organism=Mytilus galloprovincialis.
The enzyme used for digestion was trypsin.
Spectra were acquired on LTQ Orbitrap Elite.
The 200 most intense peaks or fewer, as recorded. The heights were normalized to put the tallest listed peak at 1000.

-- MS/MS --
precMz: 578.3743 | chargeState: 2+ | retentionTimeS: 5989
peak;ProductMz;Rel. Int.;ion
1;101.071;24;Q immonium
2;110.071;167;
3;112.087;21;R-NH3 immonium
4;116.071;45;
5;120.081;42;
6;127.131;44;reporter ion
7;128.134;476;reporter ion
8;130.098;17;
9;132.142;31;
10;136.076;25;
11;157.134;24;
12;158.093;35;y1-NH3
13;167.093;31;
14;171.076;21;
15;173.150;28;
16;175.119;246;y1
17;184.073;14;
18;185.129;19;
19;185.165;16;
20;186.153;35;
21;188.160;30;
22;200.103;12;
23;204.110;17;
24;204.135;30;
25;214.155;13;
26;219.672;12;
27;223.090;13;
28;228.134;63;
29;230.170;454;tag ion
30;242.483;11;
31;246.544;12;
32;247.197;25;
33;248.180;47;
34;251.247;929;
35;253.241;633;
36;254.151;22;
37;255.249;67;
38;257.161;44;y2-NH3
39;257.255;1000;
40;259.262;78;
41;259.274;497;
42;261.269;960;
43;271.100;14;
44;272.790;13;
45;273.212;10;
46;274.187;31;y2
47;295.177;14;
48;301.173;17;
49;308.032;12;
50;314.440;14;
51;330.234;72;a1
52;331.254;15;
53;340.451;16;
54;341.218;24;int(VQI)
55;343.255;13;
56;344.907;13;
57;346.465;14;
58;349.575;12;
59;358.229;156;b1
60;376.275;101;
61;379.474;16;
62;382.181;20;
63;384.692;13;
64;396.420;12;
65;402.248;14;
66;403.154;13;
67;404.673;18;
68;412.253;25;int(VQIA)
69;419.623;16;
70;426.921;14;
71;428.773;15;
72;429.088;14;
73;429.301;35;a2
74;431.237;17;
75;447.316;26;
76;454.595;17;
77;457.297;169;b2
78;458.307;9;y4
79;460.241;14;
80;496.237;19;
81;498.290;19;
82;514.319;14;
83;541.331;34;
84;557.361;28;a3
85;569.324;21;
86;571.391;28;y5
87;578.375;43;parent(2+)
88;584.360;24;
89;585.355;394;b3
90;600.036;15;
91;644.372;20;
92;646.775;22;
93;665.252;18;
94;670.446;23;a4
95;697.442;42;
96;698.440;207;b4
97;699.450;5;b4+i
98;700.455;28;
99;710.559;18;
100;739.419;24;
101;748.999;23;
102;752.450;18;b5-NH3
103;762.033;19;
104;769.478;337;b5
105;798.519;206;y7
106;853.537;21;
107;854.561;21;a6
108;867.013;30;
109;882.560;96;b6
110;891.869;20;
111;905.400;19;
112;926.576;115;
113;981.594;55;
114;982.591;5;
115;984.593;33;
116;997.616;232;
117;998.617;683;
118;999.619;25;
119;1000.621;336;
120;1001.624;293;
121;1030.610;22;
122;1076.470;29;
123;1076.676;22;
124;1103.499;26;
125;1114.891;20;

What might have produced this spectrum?
[TMT6plex]-QVQIAIVR
Chance of being right: 0.99

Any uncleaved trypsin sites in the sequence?
Missed sites: 0.

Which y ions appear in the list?
y1, y2, y4, y5 and y7.

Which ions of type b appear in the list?
b1, b2, b3, b4, b5 and b6.